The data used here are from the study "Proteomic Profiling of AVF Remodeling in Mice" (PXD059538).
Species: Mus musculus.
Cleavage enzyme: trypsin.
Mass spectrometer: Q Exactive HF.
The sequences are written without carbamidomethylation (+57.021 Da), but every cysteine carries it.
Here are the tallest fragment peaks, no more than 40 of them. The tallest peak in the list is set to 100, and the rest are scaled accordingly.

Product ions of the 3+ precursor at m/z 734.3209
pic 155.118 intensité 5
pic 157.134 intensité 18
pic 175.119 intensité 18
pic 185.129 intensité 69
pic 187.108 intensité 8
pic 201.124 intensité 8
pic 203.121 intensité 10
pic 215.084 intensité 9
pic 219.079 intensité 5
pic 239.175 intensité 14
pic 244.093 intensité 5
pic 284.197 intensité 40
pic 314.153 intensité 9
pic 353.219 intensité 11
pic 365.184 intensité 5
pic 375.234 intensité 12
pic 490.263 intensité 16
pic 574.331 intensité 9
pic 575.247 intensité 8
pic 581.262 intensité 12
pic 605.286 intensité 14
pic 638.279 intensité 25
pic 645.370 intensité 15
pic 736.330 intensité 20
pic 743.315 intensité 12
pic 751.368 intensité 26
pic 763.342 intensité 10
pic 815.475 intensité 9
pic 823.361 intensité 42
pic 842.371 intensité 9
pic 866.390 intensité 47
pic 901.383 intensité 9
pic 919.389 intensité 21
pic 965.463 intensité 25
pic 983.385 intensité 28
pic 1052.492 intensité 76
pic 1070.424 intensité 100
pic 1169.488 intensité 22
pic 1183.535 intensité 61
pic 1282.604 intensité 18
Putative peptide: MTVNESEQLVSCSMDDTVR, 0.99
Molecular formula: C86H145N25O36S3
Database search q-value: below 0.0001
Protein: WD repeat-containing protein 1 (Wdr1, O88342)
Residues: 371-389
Taxon: Mus musculus
Observed mass: 2199.941 Da
Assignments: 175.119 = y1, 375.234 = y3, 490.263 = y4, 605.286 = y5, 736.330 = y6, 823.361 = y7, 983.385 = y8, 1070.424 = y9, 1169.488 = y10, 575.247 = b5, 919.389 = b8, 215.084 = b2-H2O, 314.153 = b3-H2O, 901.383 = b8-H2O